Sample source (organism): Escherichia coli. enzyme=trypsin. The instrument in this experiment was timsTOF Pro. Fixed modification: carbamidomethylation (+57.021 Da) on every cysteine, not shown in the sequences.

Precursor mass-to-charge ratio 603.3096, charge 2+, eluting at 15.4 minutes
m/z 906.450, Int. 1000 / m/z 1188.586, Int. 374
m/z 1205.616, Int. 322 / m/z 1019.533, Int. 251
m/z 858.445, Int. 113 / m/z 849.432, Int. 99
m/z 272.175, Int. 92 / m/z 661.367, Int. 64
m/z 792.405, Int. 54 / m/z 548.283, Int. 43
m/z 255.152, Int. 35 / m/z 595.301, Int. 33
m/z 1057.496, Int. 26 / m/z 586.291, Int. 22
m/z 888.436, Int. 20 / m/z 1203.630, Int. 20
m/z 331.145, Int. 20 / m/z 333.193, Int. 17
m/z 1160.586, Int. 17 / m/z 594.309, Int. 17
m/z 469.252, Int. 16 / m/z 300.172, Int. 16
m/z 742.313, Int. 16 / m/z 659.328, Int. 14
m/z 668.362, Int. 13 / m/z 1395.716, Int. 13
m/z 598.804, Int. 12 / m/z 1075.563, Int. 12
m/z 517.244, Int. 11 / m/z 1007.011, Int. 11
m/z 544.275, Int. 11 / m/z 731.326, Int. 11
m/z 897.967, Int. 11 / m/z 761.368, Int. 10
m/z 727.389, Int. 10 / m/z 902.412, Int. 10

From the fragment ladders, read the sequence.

Precursor record: m/z 603.3096 | charge 2+ | neutral mass 1204.605 Da.

Reading from the C-terminal end, the y series starts at water plus a proton (19.018):
y2 333.193: +314.175 = possibly K + W
y4 548.283: +215.090 = possibly N + T, or Q + S
y5 661.367: +113.084 = L/I
y6 792.405: +131.038 = M
y7 849.432: +57.027 = G
y8 906.450: +57.018 = G
y9 1019.533: +113.083 = L/I
End of the y ladder to MH+: 186.08 = W

What the steps support is WLGGML[215.090 Da][314.175 Da]; they leave the rest open. L = Leu or Ile.

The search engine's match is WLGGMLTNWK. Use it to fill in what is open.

215.090 Da is TN, whose residues add up to 215.091.
314.175 Da is WK, whose residues add up to 314.174.
The peptide's calculated mass is 1204.606 Da.

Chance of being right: 99%
Peak assignments:
ion	m/z
y2	333.19
y4	548.28
y5	661.37
y6	792.41
y7	849.43
y8	906.45
y9	1019.53
b2	300.17
y8-H2O	888.44
a2	272.18
prec-H2O^2	594.31
prec	1205.62